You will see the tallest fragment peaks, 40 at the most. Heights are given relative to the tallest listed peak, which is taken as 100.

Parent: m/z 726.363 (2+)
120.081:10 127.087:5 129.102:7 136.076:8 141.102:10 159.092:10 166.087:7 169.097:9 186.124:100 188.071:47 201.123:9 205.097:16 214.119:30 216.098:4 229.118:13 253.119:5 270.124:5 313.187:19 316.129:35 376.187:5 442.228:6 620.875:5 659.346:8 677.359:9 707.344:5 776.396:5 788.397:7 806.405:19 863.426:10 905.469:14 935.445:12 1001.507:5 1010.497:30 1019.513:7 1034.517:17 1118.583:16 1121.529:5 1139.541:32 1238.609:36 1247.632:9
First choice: NVVEFSKSQVEW (confident)
PTMs: none; Chemical formula: C66H98N16O21; Calculated mass: 1450.7092 Da; Matched intensity: 67%; Bonds covered: 8 of 11; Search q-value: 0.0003; Order not shown by the fragments: N1-V2, K7-Q9
Matched peaks: {"120.081": "Imm-F", "159.092": "Imm-W", "186.124": "a(2)", "201.123": "internal VE-CO", "205.097": "y(1)", "214.119": "b(2)", "216.098": "internal SQ", "229.118": "internal VE", "313.187": "b(3)", "316.129": "y(2)-H2O", "376.187": "internal VEF", "442.228": "b(4)", "776.396": "y(6)", "863.426": "y(7)", "1001.507": "b(9)-H2O", "1010.497": "y(8)", "1019.513": "b(9)", "1118.583": "b(10)", "1121.529": "y(9)-H2O", "1139.541": "y(9)", "1238.609": "y(10)", "1247.632": "b(11)"}

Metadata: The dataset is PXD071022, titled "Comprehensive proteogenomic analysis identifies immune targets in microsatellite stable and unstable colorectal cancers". The sample was sourced from Homo sapiens. HLA class I immunopeptidomics of primary colorectal tumours was combined with matched RNA-seq. The aim was to find tumour-associated and aberrantly expressed tumour-specific antigens, and to test whether microsatellite-stable tumours are antigen poor compared with microsatellite-unstable ones. Each tumour gave one immunoprecipitation, injected twice. Sample conditions: material: primary tumor tissue (large intestine); clinical group: colorectal adenocarcinoma; extract: HLA class I peptides (W6/32 immunoprecipitation). The peptides went into the measurement without being digested by a protease. MS/MS acquired on Orbitrap Ascend.